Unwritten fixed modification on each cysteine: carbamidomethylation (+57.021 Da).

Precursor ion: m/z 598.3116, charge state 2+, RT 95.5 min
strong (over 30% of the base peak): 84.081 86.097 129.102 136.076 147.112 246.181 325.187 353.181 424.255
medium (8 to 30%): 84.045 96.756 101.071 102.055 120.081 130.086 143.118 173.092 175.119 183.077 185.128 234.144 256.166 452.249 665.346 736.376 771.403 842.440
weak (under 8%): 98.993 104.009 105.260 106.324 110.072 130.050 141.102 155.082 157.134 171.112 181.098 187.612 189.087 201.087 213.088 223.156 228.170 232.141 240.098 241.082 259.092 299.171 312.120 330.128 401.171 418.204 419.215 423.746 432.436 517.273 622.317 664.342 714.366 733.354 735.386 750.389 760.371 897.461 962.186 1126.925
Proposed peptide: IGQFQM[Oxidation]IQSK (99%)
Chemical formula: C52H86N14O16S
Calculated monoisotopic mass: 1194.6067 Da
Error: +1.6 ppm
Intensity explained: 36%
Backbone bonds with an ion: 5 of 9
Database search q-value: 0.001
From protein: Isovaleryl-CoA dehydrogenase, mitochondrial (TRIADDRAFT_58314, B3S1J6)
Residues: 309-318
Residues the ladder does not order: I1-G2, F4-Q5, M6-Q8
Fragment assignments:
m/z 84.045: imm Q-NH3
m/z 84.081: imm K-NH3
m/z 86.097: imm L/I
m/z 101.071: imm Q
m/z 120.081: imm F
m/z 129.102: y1-H2O
m/z 130.086: y1-NH3
m/z 143.118: a2
m/z 147.112: y1
m/z 171.112: b2
m/z 234.144: y2
m/z 299.171: b3
m/z 622.317: y5
m/z 733.354: y6-NH3
Probable second peptide in the scan: EAEEAFVNER, 2+, precursor 597.27. Ions: y1 175.119, b2 201.087, b3 330.128, y3 418.204, y4 517.273, y5 664.342

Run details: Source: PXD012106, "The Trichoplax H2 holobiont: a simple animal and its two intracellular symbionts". The sample is from Trichoplax sp. H2. Experimental condition: material: whole animals. The digestion used trypsin. Precursors were fragmented using HCD; instrument: Q Exactive.